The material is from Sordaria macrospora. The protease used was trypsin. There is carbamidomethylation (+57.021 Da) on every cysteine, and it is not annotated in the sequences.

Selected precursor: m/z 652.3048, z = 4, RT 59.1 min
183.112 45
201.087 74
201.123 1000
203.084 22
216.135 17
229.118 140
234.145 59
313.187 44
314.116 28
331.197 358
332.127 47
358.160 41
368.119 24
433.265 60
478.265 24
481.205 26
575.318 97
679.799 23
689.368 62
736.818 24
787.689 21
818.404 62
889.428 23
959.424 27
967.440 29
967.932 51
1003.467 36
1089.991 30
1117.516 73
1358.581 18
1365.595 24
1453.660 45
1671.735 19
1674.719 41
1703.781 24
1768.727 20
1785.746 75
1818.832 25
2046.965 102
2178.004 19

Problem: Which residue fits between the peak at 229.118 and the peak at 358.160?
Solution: The step is 129.042; glutamate (E) has residue mass 129.043 and matches it.

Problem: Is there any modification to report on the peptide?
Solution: Nope.

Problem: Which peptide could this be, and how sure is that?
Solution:
#1 DIEAMIDDHIAHQNNAENPFPSK | almost certain, 99%

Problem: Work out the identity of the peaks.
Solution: 201.087 (internal-EA) | 201.123 (a2) | 203.084 (internal-AM) | 216.135 (y2-H2O) | 229.118 (b2) | 234.145 (y2) | 313.187 (y3-H2O) | 314.116 (internal-EAM-H2O) | 331.197 (y3) | 332.127 (internal-EAM) | 358.160 (b3) | 368.119 (internal-DDH) | 478.265 (y4) | 481.205 (internal-IDDH) | 575.318 (y5) | 689.368 (y6) | 736.818 (b13-NH3^2) | 818.404 (y7) | 959.424 (b17^2) | 967.440 (y17^2) | 1117.516 (y10) | 1818.832 (y16) | 2046.965 (y18) | 2178.004 (y19)